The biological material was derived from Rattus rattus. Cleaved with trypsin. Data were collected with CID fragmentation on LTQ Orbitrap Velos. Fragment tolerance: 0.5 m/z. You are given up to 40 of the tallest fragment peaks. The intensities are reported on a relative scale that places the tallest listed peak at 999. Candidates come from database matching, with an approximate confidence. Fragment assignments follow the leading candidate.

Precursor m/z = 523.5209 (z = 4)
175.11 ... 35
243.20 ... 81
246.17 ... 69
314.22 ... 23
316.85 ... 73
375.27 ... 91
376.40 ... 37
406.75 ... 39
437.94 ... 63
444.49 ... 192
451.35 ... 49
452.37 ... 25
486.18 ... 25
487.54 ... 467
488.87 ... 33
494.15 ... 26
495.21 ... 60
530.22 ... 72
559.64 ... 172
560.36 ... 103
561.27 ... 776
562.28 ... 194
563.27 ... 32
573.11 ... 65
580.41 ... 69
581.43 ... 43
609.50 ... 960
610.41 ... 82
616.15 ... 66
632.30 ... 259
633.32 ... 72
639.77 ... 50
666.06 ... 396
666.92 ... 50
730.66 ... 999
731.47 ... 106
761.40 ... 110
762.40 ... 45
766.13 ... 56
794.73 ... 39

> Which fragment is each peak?
y1 +R	175.11
y2 +A	246.17
y3 +E	375.27
y5 +GE	561.27
y6 +A	632.30
y6^2+	316.85
y7 +E	761.40
y8^2+ +L	437.94
y9^2+ +V	487.54
b5^2+	488.87
b7^2+ +AA	559.64
b8^2+ +V	609.50
b9^2+ +L	666.06
b10^2+ +E	730.66
b11^2+ +A	766.13
y4-H2O	486.18
y5 13C	562.28
y6 13C	633.32
y7 13C	762.40

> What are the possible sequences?
(+304.21)-RQEEEAAVLEAGEEAR, probability 99%

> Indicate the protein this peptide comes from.
Myosin heavy chain 14 (Myh14, A0A8I6A9A3, Rattus norvegicus), residues 1441 to 1456.

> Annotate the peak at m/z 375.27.
The peak at m/z 375.27 is y3: the last 3 residues (EAR), charge 1+.